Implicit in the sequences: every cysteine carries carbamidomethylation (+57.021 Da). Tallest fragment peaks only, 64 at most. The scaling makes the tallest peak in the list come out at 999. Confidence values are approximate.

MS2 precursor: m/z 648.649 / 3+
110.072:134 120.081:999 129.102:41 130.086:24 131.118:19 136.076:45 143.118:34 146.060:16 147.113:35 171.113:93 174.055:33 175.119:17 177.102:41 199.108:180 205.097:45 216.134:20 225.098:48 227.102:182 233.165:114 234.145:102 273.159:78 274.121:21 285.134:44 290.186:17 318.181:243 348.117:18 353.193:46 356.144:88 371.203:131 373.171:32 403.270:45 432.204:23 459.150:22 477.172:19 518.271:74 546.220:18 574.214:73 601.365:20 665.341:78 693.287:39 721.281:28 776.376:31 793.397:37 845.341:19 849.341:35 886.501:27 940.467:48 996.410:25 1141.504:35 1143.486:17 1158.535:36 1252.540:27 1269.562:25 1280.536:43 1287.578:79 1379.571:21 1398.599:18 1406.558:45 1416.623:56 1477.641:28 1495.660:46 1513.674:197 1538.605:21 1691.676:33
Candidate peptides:
* LGFIPEEW[Dioxidation]FQFFHSK (45%)
* LGFLPEEW[Dioxidation]FQFFHSK (45%)
Peak identities for the leading candidate: Imm-H = 110.07 | Imm-F = 120.08 | y1-18 = 129.10 | y1-17 = 130.09 | a2 = 143.12 | y1 = 147.11 | b2 = 171.11 | y3-18^2 = 177.10 | int(PE-28) = 199.11 | int(GF) = 205.10 | y2-18 = 216.13 | int(HS) = 225.10 | int(PE) = 227.10 | y2 = 234.15 | int(FH) = 285.13 | a3 = 290.19 | b3 = 318.18 | int(EW[Dioxidation]) = 348.12 | y3-18 = 353.19 | int(PEE) = 356.14 | y3 = 371.20 | int(FFH) = 432.20 | y4 = 518.27 | int(PEEW[Dioxidation]) = 574.21 | y5 = 665.34 | int(PEEW[Dioxidation]F) = 721.28 | y6-17 = 776.38 | y6 = 793.40 | int(PEEW[Dioxidation]FQ) = 849.34 | y7 = 940.47 | y8-17 = 1141.50 | y8 = 1158.54 | y9-18 = 1269.56 | y9 = 1287.58 | y10-18 = 1398.60 | y10 = 1416.62 | y11-18 = 1495.66 | y11 = 1513.67

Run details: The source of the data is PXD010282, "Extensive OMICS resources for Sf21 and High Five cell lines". Species listed for the study: Spodoptera frugiperda and Trichoplusia ni. Sample details: strain: Sf21; material: cells; extract: tryptic peptides, high pH reversed-phase prefractionated; method: MaxQuant Andromeda peak list, HCD FTMS. The protease used was trypsin. Peaks come from MaxQuant's processed lists, in which most multiply charged fragments are given as 1+.